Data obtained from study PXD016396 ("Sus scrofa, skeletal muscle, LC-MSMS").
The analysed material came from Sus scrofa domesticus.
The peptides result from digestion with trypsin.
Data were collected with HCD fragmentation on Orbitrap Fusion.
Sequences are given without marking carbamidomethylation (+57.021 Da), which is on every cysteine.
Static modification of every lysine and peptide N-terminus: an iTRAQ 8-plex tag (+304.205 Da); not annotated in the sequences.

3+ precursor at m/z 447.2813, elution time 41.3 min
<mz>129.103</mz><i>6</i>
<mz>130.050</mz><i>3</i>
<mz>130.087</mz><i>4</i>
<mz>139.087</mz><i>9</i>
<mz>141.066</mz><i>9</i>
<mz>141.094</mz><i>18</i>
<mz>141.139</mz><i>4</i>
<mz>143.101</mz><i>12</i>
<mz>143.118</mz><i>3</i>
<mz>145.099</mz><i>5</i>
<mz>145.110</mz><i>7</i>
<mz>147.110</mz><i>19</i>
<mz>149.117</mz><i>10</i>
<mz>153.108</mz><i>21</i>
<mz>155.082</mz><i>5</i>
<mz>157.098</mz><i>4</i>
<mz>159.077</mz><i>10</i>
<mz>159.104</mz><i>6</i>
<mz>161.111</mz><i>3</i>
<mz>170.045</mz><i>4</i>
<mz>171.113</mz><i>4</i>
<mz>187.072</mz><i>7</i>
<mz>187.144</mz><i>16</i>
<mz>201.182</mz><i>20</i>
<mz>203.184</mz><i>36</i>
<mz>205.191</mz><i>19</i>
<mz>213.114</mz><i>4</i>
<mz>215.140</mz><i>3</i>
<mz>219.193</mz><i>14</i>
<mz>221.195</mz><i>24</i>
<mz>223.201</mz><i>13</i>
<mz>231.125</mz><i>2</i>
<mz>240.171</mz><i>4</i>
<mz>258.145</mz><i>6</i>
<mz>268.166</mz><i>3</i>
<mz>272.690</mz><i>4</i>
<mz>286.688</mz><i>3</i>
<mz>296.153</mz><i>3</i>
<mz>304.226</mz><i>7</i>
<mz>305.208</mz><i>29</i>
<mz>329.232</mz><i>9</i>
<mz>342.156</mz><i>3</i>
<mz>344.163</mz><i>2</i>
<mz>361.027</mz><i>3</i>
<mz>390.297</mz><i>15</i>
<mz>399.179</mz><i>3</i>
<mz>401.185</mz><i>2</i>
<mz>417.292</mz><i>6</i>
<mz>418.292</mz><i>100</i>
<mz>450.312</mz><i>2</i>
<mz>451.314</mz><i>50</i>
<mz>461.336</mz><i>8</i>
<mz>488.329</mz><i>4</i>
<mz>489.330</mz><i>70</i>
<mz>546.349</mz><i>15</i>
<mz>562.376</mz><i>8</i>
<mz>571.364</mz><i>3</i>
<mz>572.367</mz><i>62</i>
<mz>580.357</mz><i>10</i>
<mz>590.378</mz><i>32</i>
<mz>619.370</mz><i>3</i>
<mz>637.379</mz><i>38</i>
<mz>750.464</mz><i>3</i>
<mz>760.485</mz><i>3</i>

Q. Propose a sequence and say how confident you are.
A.
1. LATLGEK (very strong, 99%)

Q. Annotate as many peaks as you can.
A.
int LG-CO: 143.118
int GE-CO: 159.077
int LG: 171.113
int GE: 187.072
a1+: 390.297
b1+: 418.292
y1+: 451.314
a2+: 461.336
b2+: 489.330
a3+: 562.376
b3-H2O+: 572.367
y2+: 580.357
b3+: 590.378
y3-H2O+: 619.370
y3+: 637.379
y4+: 750.464
b5+: 760.485

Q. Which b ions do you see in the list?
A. b1, b2, b3 and b5.